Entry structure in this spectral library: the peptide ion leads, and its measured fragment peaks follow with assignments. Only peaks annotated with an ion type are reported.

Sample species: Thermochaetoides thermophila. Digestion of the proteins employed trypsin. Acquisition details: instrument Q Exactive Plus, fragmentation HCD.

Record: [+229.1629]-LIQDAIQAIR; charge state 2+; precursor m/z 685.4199
101.071 3 imm(Q)
157.133 5 AI-CO internal
158.092 8 y1-NH3
175.119 49 y1
185.128 5 AI internal
200.103 4 QA internal
230.170 69 whole tag
242.149 4 IQ internal
271.176 9 y2-NH3
288.202 4 y2
313.186 4 AIQ internal
315.258 29 a1
342.213 7 y3-NH3
343.253 61 b1
359.240 6 y3
384.223 2 AIQA internal
428.213 3 IQDA internal
428.342 6 a2
456.337 29 b2
470.272 5 y4-NH3
487.298 7 y4
556.401 2 a3
584.397 14 b3
600.382 7 y5
671.420 100 y6
676.417 9 prec-H2O²⁺
676.911 19 prec-NH3²⁺
699.422 83 b4
770.460 63 b5
786.445 20 y7
855.552 5 a6
883.544 39 b6
896.489 3 y8-H2O
897.482 5 y8-NH3
914.504 45 y8
983.609 4 a7
1009.584 3 y9-H2O
1011.603 22 b7
1027.588 62 y9
1065.611 3 b8-NH3
1082.639 24 b8
Reliability: near certain, 99%